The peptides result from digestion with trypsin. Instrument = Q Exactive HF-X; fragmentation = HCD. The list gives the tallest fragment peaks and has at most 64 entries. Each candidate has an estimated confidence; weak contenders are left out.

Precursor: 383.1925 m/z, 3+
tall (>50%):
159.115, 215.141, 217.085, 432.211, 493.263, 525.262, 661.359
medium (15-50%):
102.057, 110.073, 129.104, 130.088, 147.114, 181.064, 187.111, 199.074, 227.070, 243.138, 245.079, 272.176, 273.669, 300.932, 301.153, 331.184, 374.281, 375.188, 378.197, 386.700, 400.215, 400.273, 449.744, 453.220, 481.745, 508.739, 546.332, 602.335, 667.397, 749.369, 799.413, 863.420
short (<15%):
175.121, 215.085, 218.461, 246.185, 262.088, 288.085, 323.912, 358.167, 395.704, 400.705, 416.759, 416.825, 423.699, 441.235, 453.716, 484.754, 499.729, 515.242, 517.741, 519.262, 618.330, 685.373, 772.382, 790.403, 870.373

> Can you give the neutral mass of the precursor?
1146.556 Da [(m/z − 1.00728) × 3].

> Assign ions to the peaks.
y(6) 661.359, a(2) 215.141, y(1)-H2O 129.104, y(7)-H2O(2+) 386.700, immonium E 102.057, y(1) 147.114, y(9)-H2O(2+) 508.739, y(5) 546.332, b(2) 243.138, y(8)(2+) 453.220, y(6)(2+) 331.184, y(1)-NH3 130.088, y(3) 374.281, internal GDK 301.153, y(5)(2+) 273.669, y(7) 790.403, y(7)(2+) 395.704, b(3) 358.167, internal N[+0.9840]GD 288.085, y(9)(2+) 517.741, y(2) 246.185

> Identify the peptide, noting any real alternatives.
LEDEN[+0.9840]GDKVK (confidence 99%)

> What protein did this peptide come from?
Thiol peroxidase (tpx, A0ABS7V264, Leuconostoc gelidum), residues 28 to 37; number of other genes with the same peptide: 2.